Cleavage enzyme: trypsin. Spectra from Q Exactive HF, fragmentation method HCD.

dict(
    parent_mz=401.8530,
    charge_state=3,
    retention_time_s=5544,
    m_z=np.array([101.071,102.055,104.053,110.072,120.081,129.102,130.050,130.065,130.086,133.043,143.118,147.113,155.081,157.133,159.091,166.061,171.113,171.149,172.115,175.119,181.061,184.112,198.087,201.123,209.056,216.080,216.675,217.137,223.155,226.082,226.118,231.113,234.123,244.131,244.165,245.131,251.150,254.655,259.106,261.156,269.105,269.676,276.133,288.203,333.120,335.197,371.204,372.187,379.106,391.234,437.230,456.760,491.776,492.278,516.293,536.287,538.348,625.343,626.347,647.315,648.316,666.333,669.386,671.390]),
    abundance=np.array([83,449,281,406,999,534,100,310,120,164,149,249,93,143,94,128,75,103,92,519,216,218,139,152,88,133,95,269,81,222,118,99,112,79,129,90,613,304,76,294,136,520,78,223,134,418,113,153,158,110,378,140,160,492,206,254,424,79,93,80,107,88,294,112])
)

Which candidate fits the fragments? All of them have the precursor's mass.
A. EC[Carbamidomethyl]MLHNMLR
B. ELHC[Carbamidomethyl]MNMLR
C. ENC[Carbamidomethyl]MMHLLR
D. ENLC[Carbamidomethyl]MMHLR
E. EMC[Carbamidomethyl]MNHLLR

Select C (ENC[Carbamidomethyl]MMHLLR). Matched b and y ions by option: 2 for A, 2 for B, 6 for C, 2 for D and 4 for E.

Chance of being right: 99%
Identified fragments:
mz,ion
269.676,y4++
175.119,y1
102.055,a1
538.348,y4
335.197,y5++
110.072,imm H
669.386,y5
104.053,imm M
288.203,y2
226.082,b2-H2O
133.043,imm C(cam)